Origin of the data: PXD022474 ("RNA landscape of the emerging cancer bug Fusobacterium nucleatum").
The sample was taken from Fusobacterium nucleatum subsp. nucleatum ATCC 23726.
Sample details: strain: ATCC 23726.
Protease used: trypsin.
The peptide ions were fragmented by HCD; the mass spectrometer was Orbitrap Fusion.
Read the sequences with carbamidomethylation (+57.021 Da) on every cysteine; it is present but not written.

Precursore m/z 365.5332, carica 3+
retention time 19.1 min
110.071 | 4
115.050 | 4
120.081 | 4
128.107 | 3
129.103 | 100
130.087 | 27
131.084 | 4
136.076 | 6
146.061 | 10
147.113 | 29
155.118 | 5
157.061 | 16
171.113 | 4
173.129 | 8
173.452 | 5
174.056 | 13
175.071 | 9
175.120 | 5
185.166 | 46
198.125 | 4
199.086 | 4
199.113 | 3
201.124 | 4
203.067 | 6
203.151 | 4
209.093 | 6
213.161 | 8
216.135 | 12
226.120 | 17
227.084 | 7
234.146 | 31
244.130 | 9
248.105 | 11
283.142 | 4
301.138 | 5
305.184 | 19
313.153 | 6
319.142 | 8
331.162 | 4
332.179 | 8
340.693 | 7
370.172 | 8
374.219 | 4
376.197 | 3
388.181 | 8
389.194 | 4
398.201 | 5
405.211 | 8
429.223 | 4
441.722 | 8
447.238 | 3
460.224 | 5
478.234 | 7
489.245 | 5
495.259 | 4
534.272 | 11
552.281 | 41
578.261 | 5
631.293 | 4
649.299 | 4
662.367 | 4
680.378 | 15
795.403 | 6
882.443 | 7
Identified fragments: y1-H2O (129.103) | y1-NH3 (130.087) | y1 (147.113) | int(LS-CO) (173.129) | int(SD-CO) (175.071) | a2 (185.166) | int(LS) (201.124) | int(SD) (203.067) | b2 (213.161) | y2-H2O (216.135) | y2 (234.146) | int(DK) (244.130) | int(GW[Trp->Kynurenin]) (248.105) | y3 (305.184) | int(SDK-H2O) (313.153) | int(GW[Trp->Kynurenin]A) (319.142) | int(SDK) (331.162) | y6-NH3^2+ (332.179) | y6^2+ (340.693) | int(KGW[Trp->Kynurenin]) (376.197) | y7^2+ (398.201) | y8^2+ (441.722) | int(KGW[Trp->Kynurenin]A) (447.238) | y4-NH3 (478.234) | y4 (495.259) | y5-H2O (534.272) | y5 (552.281) | y6-H2O (662.367) | y6 (680.378) | y7 (795.403) | y8 (882.443)
Suggested sequence: VLSDKGW[Trp->Kynurenin]ASK
Conf.: 0.90
Also possible: none found
PTMs: oxidation to kynurenine on W7 | Matched intensity: 70% | Cleavages seen: 8 of 9 | Protein: Elongation factor Tu (tuf, Q8R603) | Location: 35-44